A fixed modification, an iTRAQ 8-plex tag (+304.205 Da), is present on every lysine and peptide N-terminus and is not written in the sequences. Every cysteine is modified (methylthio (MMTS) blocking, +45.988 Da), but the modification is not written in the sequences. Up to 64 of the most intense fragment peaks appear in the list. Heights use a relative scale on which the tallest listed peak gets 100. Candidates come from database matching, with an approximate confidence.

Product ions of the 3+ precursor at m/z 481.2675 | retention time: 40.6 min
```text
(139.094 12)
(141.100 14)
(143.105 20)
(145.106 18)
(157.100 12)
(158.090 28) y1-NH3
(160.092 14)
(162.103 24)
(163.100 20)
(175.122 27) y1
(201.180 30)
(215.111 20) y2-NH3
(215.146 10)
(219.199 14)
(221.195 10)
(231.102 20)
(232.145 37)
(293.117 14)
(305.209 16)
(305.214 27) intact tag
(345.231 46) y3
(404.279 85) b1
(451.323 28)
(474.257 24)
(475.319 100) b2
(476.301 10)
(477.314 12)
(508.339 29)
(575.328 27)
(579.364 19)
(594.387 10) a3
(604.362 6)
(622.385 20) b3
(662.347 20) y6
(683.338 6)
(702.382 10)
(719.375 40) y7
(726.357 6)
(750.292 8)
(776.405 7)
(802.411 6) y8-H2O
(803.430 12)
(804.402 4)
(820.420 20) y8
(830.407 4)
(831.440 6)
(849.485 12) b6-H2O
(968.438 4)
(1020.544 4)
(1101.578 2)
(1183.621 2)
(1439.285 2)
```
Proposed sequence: VAFTGSTEIGR
Conf.: 0.90
Other contenders: n/a
Chemical formula: C56[13C]7H104N17[15N]O20
Calculated mass: 1440.7879 Da
Matched intensity: 47%
Bond coverage: 7 of 10
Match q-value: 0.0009
Protein match: Aldehyde dehydrogenase, mitochondrial (ALDH2, P05091)
Protein positions: 258-268
Species: Homo sapiens
Precursor neutral mass: 1440.781 Da
Stretches of unproven order: S6-E8, I9-G10

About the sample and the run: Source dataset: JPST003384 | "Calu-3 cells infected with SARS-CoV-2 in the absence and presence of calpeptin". The specimen is from Homo sapiens. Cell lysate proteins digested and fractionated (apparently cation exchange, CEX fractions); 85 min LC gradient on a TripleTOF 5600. Sample conditions: strain: Calu-3; material: cells. Enzymatic digestion was performed using trypsin. Measurements were performed with TripleTOF 5600 as the instrument.